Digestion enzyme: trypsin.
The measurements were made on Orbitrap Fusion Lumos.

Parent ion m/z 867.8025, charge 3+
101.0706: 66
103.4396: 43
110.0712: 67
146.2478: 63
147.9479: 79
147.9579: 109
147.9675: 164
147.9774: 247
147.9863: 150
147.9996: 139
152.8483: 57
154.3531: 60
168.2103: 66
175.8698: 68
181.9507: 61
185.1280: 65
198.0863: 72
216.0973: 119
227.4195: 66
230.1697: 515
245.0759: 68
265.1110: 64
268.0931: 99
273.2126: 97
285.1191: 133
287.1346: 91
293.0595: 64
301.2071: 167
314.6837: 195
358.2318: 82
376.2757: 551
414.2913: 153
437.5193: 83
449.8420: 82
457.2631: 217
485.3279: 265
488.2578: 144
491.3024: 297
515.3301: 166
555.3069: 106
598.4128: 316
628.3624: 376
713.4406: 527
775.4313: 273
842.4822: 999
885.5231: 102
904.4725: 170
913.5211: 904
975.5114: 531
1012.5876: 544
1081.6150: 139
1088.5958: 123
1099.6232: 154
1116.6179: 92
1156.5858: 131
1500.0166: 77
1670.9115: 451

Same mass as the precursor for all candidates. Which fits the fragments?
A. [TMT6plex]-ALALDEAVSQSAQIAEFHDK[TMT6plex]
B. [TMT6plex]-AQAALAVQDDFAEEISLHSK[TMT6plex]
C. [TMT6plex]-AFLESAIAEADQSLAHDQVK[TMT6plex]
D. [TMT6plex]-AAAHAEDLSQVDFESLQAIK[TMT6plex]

Best fit: A

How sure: almost certain, 99%
Fragment annotation: imm Q 101.0706, imm H 110.0712, int(LA) 185.1280, int(SQ-H2O) 198.0863, int(SQ) 216.0973, intact tag 230.1697, int(DE) 245.0759, a1 273.2126, int(QSA) 287.1346, b1 301.2071, y3²⁺ 314.6837, y1 376.2757, b2 414.2913, b3 485.3279, y6²⁺ 488.2578, y2 491.3024, b4 598.4128, y3 628.3624, b5 713.4406, y4 775.4313, b6 842.4822, a7 885.5231, y5 904.4725, b7 913.5211, y6 975.5114, b8 1012.5876, b9-H2O 1081.6150, y7 1088.5958, b9 1099.6232